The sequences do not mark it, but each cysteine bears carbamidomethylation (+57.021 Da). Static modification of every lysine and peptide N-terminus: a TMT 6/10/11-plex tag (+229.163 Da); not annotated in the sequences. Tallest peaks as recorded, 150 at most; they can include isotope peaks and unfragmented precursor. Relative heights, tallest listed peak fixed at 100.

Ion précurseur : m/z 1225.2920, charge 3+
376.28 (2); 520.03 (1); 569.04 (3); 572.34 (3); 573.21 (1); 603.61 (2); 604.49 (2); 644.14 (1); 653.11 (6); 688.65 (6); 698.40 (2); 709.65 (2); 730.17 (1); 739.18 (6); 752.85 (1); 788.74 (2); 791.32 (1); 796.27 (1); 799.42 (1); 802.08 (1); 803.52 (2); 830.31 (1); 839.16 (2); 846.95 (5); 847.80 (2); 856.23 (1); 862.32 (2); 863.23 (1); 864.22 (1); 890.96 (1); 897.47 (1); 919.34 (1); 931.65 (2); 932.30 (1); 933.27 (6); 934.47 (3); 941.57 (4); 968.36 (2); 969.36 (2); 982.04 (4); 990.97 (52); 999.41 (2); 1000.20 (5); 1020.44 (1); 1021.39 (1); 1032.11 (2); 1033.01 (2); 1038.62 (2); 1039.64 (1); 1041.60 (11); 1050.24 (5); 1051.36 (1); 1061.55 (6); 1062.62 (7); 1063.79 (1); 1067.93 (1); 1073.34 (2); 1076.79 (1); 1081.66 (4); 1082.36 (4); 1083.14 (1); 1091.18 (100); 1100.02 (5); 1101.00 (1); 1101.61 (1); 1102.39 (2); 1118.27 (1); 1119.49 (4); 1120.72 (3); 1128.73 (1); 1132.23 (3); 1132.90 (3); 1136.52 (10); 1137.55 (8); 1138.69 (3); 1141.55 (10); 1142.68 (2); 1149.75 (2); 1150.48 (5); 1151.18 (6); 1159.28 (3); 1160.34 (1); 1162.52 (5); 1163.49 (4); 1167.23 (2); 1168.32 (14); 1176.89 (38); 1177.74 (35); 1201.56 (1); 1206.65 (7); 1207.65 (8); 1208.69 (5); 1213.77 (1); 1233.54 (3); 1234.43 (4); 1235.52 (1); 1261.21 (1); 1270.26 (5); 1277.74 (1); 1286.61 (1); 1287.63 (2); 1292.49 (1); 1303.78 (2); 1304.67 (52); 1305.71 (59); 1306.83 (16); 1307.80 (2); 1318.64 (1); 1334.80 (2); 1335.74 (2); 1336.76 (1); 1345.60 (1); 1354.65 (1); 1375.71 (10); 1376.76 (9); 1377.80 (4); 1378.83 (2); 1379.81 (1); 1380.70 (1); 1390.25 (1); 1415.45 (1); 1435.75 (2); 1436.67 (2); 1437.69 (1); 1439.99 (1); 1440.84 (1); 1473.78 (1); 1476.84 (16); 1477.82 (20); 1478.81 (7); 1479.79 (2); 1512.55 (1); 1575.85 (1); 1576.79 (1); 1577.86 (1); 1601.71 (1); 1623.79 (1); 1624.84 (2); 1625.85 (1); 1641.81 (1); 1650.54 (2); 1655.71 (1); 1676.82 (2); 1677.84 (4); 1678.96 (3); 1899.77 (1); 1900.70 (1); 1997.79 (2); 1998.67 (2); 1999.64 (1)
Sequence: SSAQTSAAGATATTSTSSTVTVTAPAPAATGS[Phospho]PVK [probable] or SSAQTSAAGATATTSTSSTVTVTAPAPAAT[Phospho]GSPVK [outside chance]
Same sequence; the site is what is uncertain.
PTMs: phosphorylation on S32; Matched intensity: 41%; Source protein: MYND-type zinc finger-containing chromatin reader ZMYND8 (ZMYND8, Q9ULU4); Protein's organism: Homo sapiens; Precursor neutral mass: 3672.854 Da; Order taken from the database: S1-A7, A8-A10, S15-V20, P27-S32, P33-K35
Fragment ions (first sequence):
- y3, 572.34
- y3 isotope, 573.21
- b17-H2O++, 846.95
- b7, 862.32
- b7 isotope, 863.23
- y8-H3PO4, 941.57
- b20-H2O++, 990.97
- b20++, 999.41
- y9-H3PO4, 1038.62
- y9-H3PO4 isotope, 1039.64
- b21++, 1050.24
- b10, 1061.55
- y9-NH3, 1119.49
- y9, 1136.52
- y9 isotope, 1137.55
- b23-H2O++ or b23-NH3++, 1141.55
- b11, 1162.52
- b11 isotope, 1163.49
- b24-H2O++, 1176.89
- y11-H3PO4, 1206.65
- y10, 1207.65
- y10 isotope, 1208.69
- b12, 1233.54
- y11, 1304.67
- b13, 1334.80
- b13 isotope, 1335.74
- y12, 1375.71
- y12 isotope, 1376.76
- b14, 1435.75
- y30-H3PO4++, 1436.67
- y13, 1476.84
- y14-H3PO4, 1477.82
- y14-H3PO4 isotope, 1478.81
- y16-H3PO4, 1677.84
- y16-H3PO4 isotope, 1678.96

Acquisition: The sample was sourced from Homo sapiens. Recorded for this sample: strain: HEK293T; material: cells; extract: phosphopeptide enrichment (Fe-NTA); fraction: 6. The peptides come from proteins digested with trypsin. Spectra were recorded on Orbitrap Fusion Lumos using CID fragmentation. Fragment m/z values are accurate only to about 0.5.